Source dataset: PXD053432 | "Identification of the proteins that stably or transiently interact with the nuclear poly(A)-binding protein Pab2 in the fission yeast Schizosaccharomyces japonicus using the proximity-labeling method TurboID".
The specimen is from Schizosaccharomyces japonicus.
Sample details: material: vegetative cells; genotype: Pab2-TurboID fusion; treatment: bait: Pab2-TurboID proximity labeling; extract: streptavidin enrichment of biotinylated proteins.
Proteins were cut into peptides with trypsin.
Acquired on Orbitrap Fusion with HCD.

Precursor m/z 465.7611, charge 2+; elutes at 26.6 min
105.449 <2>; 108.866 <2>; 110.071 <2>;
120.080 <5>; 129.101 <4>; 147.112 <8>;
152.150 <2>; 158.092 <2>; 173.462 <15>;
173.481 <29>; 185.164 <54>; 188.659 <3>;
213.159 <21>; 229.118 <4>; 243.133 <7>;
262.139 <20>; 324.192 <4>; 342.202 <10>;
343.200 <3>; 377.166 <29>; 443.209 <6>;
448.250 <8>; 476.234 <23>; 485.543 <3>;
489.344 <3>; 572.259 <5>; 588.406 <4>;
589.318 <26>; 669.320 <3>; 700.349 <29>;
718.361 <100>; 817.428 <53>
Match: IVELVDDK (confidence 0.99)
Monoisotopic mass: 929.5070 Da | Mass error: +0.7 ppm | Explained intensity: 81% | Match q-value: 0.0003 | Protein's organism: Schizosaccharomyces japonicus | Measured neutral mass: 929.508 Da
Labelled peaks: 129.101 [y1-H2O] | 147.112 [y1] | 185.164 [a2] | 213.159 [b2] | 229.118 [int VE] | 243.133 [int EL] | 262.139 [y2] | 324.192 [b3-H2O] | 342.202 [b3] | 377.166 [y3] | 443.209 [int LVDD] | 476.234 [y4] | 589.318 [y5] | 700.349 [y6-H2O] | 718.361 [y6] | 817.428 [y7]